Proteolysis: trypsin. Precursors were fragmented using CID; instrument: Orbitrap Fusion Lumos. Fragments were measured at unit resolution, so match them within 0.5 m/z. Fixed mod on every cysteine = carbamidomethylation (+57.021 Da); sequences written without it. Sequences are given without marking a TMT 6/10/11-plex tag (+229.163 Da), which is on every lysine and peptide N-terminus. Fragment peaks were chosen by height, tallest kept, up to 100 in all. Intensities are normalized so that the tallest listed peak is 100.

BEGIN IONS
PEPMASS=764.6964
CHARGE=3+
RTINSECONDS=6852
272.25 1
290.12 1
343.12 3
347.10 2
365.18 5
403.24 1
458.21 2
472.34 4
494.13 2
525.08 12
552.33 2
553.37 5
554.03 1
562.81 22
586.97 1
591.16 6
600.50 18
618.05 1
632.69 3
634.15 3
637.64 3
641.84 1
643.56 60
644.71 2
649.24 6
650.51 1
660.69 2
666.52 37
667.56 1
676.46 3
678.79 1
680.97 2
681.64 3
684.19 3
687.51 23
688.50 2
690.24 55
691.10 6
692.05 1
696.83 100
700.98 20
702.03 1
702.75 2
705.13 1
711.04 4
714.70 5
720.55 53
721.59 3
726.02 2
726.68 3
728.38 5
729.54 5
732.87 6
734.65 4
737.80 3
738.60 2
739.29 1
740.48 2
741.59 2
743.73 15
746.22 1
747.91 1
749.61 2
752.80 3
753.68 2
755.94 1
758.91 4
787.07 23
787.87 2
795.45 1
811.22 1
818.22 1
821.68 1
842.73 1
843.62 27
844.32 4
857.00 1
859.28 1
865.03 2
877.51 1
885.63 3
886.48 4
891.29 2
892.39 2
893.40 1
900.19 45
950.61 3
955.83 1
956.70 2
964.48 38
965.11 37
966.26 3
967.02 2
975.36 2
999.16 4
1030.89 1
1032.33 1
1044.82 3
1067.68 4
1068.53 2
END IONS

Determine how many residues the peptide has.
Its length is 15 residues.

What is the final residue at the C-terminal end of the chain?
D, that is, aspartate.

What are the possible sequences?
INKECCHGDLLECAD
Conf.: 99%

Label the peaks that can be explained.
b1+: 343.12
y3-H2O+: 347.10
y3+: 365.18
b9+++: 525.08
b10+++: 562.81
b11+++: 600.50
b12+++: 643.56
y11-H2O++: 666.52
b13+++: 696.83
b7++: 700.98
b9++: 787.07
b10++: 843.62
b11++: 900.19
b12++: 964.48

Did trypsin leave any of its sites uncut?
Yes; the enzyme missed 1, after K3.